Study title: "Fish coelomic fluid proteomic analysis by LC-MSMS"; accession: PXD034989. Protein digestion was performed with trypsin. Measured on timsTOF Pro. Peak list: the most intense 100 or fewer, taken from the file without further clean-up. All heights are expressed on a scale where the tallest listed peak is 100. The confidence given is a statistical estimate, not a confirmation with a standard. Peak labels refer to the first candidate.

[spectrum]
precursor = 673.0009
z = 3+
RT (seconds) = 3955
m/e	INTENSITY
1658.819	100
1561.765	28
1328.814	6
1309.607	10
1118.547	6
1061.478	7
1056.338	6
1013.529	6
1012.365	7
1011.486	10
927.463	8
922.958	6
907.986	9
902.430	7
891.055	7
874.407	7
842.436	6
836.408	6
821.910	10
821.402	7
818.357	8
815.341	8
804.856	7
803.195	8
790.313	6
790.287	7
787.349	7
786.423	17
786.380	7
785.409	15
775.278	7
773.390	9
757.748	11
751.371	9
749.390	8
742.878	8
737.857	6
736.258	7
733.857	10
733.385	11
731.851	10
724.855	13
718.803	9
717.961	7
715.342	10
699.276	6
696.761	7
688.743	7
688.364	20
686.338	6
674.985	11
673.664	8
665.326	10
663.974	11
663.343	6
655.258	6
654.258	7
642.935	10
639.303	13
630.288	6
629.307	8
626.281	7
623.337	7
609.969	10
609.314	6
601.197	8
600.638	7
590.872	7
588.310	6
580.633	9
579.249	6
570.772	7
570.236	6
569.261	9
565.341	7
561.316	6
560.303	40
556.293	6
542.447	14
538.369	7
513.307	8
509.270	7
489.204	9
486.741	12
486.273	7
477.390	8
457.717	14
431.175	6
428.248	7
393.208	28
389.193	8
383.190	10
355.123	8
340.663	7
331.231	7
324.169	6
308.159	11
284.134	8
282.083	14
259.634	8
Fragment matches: 331.231 is y_3; 560.303 is y_6; 688.364 is y_7; 785.409 is y_8; 393.208 is y_8(2+); 1561.765 is y_14; 1658.819 is y_15; 922.958 is y_16(2+); 1118.547 is b_9; 665.326 is b_11(2+); 786.380 is b_14(2+); 428.248 is y_4-H2O; 1011.486 is y_10-NH3; 821.402 is y_15-NH3(2+); 821.910 is y_15-NH3(2+) iso1
Matches:
  ATWPPHWLENPQGGDALK - 99%
Modifications: none
Chemical formula: C93H133N25O26
Intensity explained: 30%
Backbone bonds with an ion: 9 of 17
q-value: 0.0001
Neutral mass: 2015.981 Da